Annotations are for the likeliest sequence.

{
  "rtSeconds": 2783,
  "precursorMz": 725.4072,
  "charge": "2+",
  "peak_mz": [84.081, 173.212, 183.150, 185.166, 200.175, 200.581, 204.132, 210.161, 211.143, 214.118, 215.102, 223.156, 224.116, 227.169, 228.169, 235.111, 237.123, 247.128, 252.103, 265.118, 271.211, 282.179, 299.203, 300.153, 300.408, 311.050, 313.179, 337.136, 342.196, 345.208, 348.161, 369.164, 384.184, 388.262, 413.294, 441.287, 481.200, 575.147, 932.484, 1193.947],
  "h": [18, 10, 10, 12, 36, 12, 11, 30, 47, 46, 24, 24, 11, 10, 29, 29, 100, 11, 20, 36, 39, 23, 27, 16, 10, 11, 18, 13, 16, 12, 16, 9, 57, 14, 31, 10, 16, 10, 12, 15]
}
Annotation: [(247.128, "y2"), (384.184, "y3"), (228.169, "b2"), (299.203, "b3"), (441.287, "b5"), (481.200, "y4-NH3"), (210.161, "b2-H2O"), (211.143, "b2-NH3"), (282.179, "b3-NH3"), (200.175, "a2"), (271.211, "a3"), (214.118, "AAA internal"), (300.153, "VEA internal"), (84.081, "imm. K-NH3")]
Interpretation: KVAAALVEAVNHID 0.35

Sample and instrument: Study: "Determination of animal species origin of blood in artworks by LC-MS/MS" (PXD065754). Experimental condition: extract: tryptic peptide digest. The protease here was trypsin. Measured on timsTOF HT.